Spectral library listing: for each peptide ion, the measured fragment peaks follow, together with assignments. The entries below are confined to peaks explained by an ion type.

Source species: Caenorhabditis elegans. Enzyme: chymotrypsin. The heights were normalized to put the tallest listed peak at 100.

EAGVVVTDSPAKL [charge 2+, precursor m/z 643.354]
1) 132.102:4.5% y1
2) 141.102:4.8% internal-PA-CO
3) 169.097:11.9% internal-PA
4) 171.149:13.9% internal-VV-CO
5) 173.092:37.3% a2
6) 183.077:51.7% b2-H2O
7) 185.092:6.7% internal-SP
8) 199.145:10.5% internal-VV
9) 201.087:19.4% b2
10) 217.082:4.6% internal-TD
11) 228.135:14.5% internal-AGV
12) 238.119:3.6% internal-SPA-H2O
13) 240.098:16.2% b3-H2O
14) 243.171:5.1% y2-NH3
15) 256.130:14.3% internal-SPA
16) 256.166:13.6% internal-GVV
17) 258.109:59.3% b3
18) 260.198:43.1% y2
19) 297.193:81.6% internal-PAK
20) 304.115:7.8% internal-TDS
21) 327.203:7.9% internal-AGVV
22) 329.183:38.4% a4
23) 331.235:6.7% y3
24) 339.167:61.0% b4-H2O
25) 357.178:35.0% b4
26) 371.157:6.8% internal-DSPA
27) 384.225:16.9% internal-SPAK
28) 401.171:3.6% internal-TDSP
29) 403.184:7.3% internal-VTDS
30) 410.277:3.6% y4-H2O
31) 428.252:8.6% a5
32) 428.288:85.6% y4
33) 438.236:18.5% b5-H2O
34) 456.247:8.6% b5
35) 497.310:4.4% y5-H2O
36) 515.320:58.7% y5
37) 630.348:20.8% y6
38) 713.386:10.0% y7-H2O
39) 731.396:73.3% y7
40) 812.452:10.1% y8-H2O
41) 830.464:84.5% y8
42) 911.522:10.6% y9-H2O
43) 929.532:100.0% y9
44) 1028.604:5.8% y10
45) 1085.623:22.4% y11
ID confidence: 0.99

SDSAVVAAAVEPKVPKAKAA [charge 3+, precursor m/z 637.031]
1) 159.077:13.0% internal-SA
2) 171.113:31.3% internal-AV
3) 171.149:17.0% internal-VV-CO
4) 175.072:21.8% a2
5) 185.056:9.0% b2-H2O
6) 197.129:9.4% internal-VP
7) 199.144:15.2% internal-VV
8) 203.067:61.4% b2
9) 214.119:21.9% internal-AAA
10) 226.155:30.6% internal-PK
11) 229.119:13.2% internal-VE
12) 240.134:9.5% internal-SAV-H2O
13) 242.150:44.8% internal-VAA
14) 256.093:21.9% internal-DSA-H2O
15) 258.146:27.8% internal-SAV
16) 270.182:20.4% internal-AVV
17) 272.088:73.3% b3-H2O
18) 274.104:10.3% internal-DSA
19) 289.188:19.4% y3
20) 290.099:42.1% b3
21) 297.193:6.6% internal-PKA
22) 313.188:52.9% internal-VAAA
23) 325.226:9.0% internal-PKV
24) 341.219:17.7% internal-AVVA
25) 343.126:69.0% b4-H2O
26) 355.199:6.2% internal-EPK
27) 360.225:10.8% y4
28) 361.136:34.8% b4
29) 371.195:6.5% internal-AAVE
30) 373.172:13.0% internal-DSAV
31) 425.288:28.5% internal-PKAK
32) 432.211:9.3% a5
33) 442.196:13.8% b5-H2O
34) 455.298:15.5% y9^2
35) 460.206:23.1% b5
36) 496.326:16.7% internal-PKAKA
37) 560.349:12.0% y11-H2O^2
38) 585.374:73.5% y6
39) 621.411:13.9% internal-PKVPKA
40) 631.883:9.1% y13-NH3^2
41) 684.442:16.4% y7
42) 909.591:100.0% y9
43) 1020.620:21.6% y10-H2O
44) 1038.634:35.0% y10
45) 1137.702:31.8% y11
46) 1190.728:29.5% y12-H2O
47) 1208.740:35.4% y12
48) 1279.777:53.7% y13
49) 1350.817:58.9% y14
50) 1449.882:64.8% y15
51) 1548.953:16.5% y16
52) 1619.984:6.5% y17
ID confidence: 0.99